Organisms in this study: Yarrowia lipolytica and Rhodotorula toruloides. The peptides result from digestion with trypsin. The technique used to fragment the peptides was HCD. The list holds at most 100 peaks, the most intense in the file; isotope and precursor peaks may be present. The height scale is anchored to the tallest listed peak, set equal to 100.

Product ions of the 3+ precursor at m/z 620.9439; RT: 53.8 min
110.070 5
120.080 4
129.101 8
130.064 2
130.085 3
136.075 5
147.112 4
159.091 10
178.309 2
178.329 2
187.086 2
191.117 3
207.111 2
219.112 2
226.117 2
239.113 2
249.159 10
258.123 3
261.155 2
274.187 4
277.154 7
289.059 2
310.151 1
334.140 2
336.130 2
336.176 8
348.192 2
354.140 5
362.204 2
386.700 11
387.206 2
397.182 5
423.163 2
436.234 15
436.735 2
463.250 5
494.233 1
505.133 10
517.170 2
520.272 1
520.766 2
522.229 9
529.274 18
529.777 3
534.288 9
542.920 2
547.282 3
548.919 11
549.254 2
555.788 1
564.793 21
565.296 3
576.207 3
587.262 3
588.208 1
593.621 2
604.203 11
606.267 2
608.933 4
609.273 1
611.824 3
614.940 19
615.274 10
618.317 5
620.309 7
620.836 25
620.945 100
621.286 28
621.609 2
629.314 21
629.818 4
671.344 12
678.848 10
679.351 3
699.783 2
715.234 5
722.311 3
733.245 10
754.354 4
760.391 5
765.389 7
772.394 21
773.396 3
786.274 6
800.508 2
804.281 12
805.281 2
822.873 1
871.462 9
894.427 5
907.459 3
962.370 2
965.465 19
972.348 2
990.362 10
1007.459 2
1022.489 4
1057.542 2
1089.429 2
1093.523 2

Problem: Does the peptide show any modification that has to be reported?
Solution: Yes, as follows: trioxidation on C4.

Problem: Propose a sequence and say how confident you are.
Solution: TDHC(triox)VEAWVTHATTNK
ID confidence: strong

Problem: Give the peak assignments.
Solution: 620.945 p^3+, 629.314 y11^2+, 564.793 y10^2+, 772.394 y7, 614.940 p-H2O^3+, 529.274 y9^2+, 436.234 y8^2+, 804.281 b7, 671.344 y6, 604.203 b5, 548.919 y14^3+, 386.700 y7^2+, 615.274 p-H2O^3+ 13C, 678.848 y12^2+, 159.091 immonium W, 733.245 b6, 505.133 b4, 990.362 b8, 871.462 y8, 534.288 y5, 336.176 y6^2+, 129.101 y1-H2O, 786.274 b7-H2O, 110.070 immonium H, 715.234 b6-H2O, 463.250 y4, 354.140 b3, 629.818 y11^2+ 13C, 147.112 y1, 679.351 y12^2+ 13C, 576.207 a5, 529.777 y9^2+ 13C, 587.262 y15^3+, 565.296 y10^2+ 13C, 258.123 int(AW), 773.396 y7 13C, 130.085 y1-NH3, 362.204 y3, 520.766 y9-NH3^2+, 261.155 y2, 1057.542 y9, 289.059 int(HC(triox)), 517.170 int(HC(triox)VE), 549.254 y14^3+ 13C, 1089.429 b9, 336.130 b3-H2O, 972.348 b8-H2O, 699.783 b12^2+, 962.370 a8, 239.113 int(TH), 436.735 y8^2+ 13C, 805.281 b7 13C, 310.151 int(THA), 520.272 y9-H2O^2+, 822.873 y14^2+, 555.788 y10-H2O^2+